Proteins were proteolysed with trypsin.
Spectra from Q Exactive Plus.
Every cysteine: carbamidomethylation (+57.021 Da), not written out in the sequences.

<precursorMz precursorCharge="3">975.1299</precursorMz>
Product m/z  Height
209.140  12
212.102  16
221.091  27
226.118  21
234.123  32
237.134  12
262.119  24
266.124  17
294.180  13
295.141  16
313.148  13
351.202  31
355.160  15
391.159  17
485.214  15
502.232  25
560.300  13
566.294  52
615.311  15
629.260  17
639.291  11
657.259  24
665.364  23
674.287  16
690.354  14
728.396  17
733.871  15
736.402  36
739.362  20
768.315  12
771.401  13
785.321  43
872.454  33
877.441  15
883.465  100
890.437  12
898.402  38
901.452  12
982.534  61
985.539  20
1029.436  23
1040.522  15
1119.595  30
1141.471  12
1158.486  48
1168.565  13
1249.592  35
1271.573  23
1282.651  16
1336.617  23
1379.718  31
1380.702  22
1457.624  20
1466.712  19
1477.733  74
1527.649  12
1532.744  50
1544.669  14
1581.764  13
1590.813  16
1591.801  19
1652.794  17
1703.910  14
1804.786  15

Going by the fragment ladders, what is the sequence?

Precursor m/z = 975.1299, charge = 3+, neutral mass = 2922.368 Da.

y-ion series, C-terminus onward, starting at 19.018 (water plus a proton):
y2 294.180: +275.162 = a gap that could be F + K
y3 351.202: +57.022 = G
y5 566.294: +215.092 = a gap that could be N + T, or Q + S
y6 665.364: +99.070 = V
y7 736.402: +71.038 = A
y8 883.465: +147.063 = F
y9 982.534: +99.069 = V
y10 1119.595: +137.061 = H
y11 1282.651: +163.056 = Y
y12 1379.718: +97.067 = P
y14 1581.764: +202.046 = a gap that could be D + S
y15 1652.794: +71.030 = A
Step from the last y ion to MH+: 1270.58 = an unresolved gap

b-ion ladder, read starting at the N-terminus, from a single proton (1.007):
b2 262.119: +261.112 = a gap that could be F + N
b3 391.159: +129.040 = E
b5 657.259: +266.100 = a gap that could be E + H
b6 785.321: +128.062 = Q
b7 898.402: +113.081 = L/I
b8 1029.436: +131.034 = M
b9 1158.486: +129.050 = E
b10 1271.573: +113.087 = L/I
b12 1457.624: +186.051 = a gap that could be A + D, or E + G
b13 1544.669: +87.045 = S
b15 1804.786: +260.117 = a gap that could be L/I + M(+15.99), or P + Y

From b 1457.624, y 1581.764 and the neutral mass: 115.01 = D

So far the sequence reads <261.112>E<266.100>QLMELADSPYHVFAV<215.092>G<275.162>, with masses in place of the unread parts. Mass does not tell L from I, so L stands for either.

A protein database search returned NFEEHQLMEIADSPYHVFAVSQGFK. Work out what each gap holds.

- NF: calculated 261.111, observed 261.112
- EH: calculated 266.102, observed 266.100
- SQ: calculated 215.091, observed 215.092
- FK: calculated 275.163, observed 275.162
Peptide mass: 2922.365 Da (calculated).

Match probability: 99%
Fragment annotation: 294.180 = y2+ | 351.202 = y3+ | 566.294 = y5+ | 665.364 = y6+ | 736.402 = y7+ | 883.465 = y8+ | 982.534 = y9+ | 1119.595 = y10+ | 560.300 = y10++ | 1282.651 = y11+ | 1379.718 = y12+ | 690.354 = y12++ | 733.871 = y13++ | 1581.764 = y14+ | 1652.794 = y15+ | 262.119 = b2+ | 391.159 = b3+ | 657.259 = b5+ | 785.321 = b6+ | 898.402 = b7+ | 1029.436 = b8+ | 1158.486 = b9+ | 1271.573 = b10+ | 1457.624 = b12+ | 1544.669 = b13+ | 1804.786 = b15+ | 1141.471 = b9-NH3+ | 1527.649 = b13-NH3+ | 234.123 = a2+ | 209.140 = HV-CO internal | 237.134 = HV internal | 266.124 = HQ internal | 485.214 = SPYH internal | 502.232 = QLME internal
Further peaks fit a co-eluting peptide: YGAPGGTPQEFILLPEEHITGIYGAYK, charge 3, m/z 974.50; its peaks: 221.091 = b2+ | 771.401 = y7+ | 872.454 = y8+ | 985.539 = y9+ | 1477.733 = y13+ | 1590.813 = y14+